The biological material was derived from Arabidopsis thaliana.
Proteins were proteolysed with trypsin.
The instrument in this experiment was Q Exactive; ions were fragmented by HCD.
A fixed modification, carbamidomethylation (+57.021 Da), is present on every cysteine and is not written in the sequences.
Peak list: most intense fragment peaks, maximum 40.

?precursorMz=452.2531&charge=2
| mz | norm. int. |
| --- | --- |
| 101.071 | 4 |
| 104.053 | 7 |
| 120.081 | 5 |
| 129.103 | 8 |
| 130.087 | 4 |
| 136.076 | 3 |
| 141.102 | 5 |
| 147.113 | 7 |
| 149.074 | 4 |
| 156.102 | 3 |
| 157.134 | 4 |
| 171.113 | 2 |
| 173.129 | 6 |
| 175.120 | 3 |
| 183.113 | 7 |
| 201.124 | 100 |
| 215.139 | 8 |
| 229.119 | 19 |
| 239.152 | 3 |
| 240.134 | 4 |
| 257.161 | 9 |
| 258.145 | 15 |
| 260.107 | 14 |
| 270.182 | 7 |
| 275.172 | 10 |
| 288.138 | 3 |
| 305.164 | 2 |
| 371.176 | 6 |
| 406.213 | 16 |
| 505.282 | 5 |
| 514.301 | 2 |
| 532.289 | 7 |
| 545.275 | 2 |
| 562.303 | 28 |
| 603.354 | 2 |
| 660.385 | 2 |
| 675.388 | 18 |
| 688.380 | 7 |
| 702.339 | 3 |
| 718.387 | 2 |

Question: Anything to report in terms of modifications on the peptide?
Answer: Modifications to report: none.

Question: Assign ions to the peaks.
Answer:
  147.113 y1 +K
  275.172 y2 +Q
  406.213 y3 +M
  505.282 y4 +V
  562.303 y5 +G
  675.388 y6 +L
  229.119 b2 +DL
  129.103 y1-H2O
  130.087 y1-NH3
  257.161 y2-H2O
  258.145 y2-NH3
  545.275 y5-NH3
  201.124 a2
  171.113 LG internal
  260.107 MQ internal
  270.182 LGV internal
  288.138 GVM internal
  101.071 imm. Q
  104.053 imm. M

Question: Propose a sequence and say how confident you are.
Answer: DLLGVMQK, almost certain

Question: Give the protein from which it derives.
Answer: Aspartate carbamoyltransferase, chloroplastic (PYRB, P49077), residues 335 to 342; number of other genes with the same peptide: 2.

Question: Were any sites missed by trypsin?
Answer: Zero.